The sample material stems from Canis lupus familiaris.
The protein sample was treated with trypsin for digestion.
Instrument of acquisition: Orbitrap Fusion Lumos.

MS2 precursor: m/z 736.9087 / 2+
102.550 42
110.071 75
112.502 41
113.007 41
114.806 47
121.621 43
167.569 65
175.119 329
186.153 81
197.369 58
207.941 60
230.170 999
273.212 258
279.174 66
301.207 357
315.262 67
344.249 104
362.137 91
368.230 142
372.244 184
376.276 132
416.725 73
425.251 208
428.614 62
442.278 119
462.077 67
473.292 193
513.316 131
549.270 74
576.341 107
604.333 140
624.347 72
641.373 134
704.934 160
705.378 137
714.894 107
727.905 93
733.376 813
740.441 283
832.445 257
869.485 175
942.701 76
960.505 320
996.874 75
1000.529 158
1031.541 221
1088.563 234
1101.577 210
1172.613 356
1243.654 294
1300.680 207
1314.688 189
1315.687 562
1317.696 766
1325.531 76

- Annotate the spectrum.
  175.119 = y1 | 230.170 = whole tag | 273.212 = a1 | 301.207 = b1 | 344.249 = a2 | 362.137 = int TME | 368.230 = y3-NH3 | 372.244 = b2 | 425.251 = y4-NH3 | 442.278 = y4 | 473.292 = b3 | 513.316 = y5 | 576.341 = a4 | 604.333 = b4 | 624.347 = y6-NH3 | 641.373 = y6 | 705.378 = a5 | 727.905 = p-H2O 2+ | 733.376 = b5 | 740.441 = y7 | 832.445 = b6 | 869.485 = y8 | 960.505 = b7 | 1000.529 = y9 | 1031.541 = b8 | 1088.563 = b9 | 1101.577 = y10 | 1172.613 = y11

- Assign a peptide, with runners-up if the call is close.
  - (tmt)-AATMEVQAGPLR (confident, 99%)

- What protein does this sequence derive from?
  Plectin (PLEC, A0A8I3N0L9), residues 4172 to 4183 (other genes whose proteins hold it: 3).

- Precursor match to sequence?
  theoretical_mz=736.9083; error=+0.6 ppm.

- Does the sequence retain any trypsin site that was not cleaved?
  Missed cleavages: none.